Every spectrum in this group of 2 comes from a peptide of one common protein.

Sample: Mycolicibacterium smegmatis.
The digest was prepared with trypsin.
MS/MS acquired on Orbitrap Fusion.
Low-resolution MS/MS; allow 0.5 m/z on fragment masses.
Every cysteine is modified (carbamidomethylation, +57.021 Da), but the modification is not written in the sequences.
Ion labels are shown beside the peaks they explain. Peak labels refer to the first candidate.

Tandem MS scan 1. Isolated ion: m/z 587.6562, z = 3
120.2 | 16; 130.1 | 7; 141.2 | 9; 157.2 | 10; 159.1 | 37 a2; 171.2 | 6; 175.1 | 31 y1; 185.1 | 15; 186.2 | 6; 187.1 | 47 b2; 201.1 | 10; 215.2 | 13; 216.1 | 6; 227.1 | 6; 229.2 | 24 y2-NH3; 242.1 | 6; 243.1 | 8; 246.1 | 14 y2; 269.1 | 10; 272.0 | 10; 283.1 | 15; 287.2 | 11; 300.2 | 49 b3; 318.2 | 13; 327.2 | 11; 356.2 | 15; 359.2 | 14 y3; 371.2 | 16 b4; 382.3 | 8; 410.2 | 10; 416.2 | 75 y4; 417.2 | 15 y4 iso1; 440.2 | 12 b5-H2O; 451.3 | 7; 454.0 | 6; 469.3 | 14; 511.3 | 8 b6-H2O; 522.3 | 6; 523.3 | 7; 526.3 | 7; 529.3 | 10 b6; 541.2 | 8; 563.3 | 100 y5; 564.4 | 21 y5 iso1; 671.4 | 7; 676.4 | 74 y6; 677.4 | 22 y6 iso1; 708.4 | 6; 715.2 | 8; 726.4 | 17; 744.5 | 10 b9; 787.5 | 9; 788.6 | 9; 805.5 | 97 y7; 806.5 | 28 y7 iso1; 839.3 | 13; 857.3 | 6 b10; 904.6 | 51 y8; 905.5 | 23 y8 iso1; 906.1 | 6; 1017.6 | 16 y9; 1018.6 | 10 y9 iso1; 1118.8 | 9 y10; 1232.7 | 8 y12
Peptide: DALASAGGTLVELFGLAR
P(correct): 99%

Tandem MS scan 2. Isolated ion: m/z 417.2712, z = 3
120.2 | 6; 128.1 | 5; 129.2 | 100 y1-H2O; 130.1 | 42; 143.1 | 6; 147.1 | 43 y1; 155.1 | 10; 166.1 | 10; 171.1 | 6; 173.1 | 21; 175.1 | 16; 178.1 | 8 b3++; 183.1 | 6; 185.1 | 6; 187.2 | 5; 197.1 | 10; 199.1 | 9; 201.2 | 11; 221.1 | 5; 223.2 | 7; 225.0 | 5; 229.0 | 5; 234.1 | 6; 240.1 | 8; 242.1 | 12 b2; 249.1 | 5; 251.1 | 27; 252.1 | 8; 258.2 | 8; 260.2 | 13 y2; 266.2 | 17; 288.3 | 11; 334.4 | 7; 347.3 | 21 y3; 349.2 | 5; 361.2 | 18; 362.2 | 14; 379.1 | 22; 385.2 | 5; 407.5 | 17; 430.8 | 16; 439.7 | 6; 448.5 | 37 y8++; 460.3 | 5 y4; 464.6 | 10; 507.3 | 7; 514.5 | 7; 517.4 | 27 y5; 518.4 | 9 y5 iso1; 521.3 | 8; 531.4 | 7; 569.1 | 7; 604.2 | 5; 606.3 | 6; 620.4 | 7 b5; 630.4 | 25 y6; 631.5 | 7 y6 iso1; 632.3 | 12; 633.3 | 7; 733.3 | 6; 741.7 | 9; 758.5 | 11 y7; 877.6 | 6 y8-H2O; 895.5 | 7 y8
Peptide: IKLHQLGLSLK
P(correct): 99%

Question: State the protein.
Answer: DNA-directed RNA polymerase subunit alpha (rpoA, A0QSL8).

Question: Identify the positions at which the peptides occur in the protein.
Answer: DALASAGGTLVELFGLAR (206-223), IKLHQLGLSLK (299-309).

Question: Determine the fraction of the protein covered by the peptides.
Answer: A total of 29 of 350 residues (8%).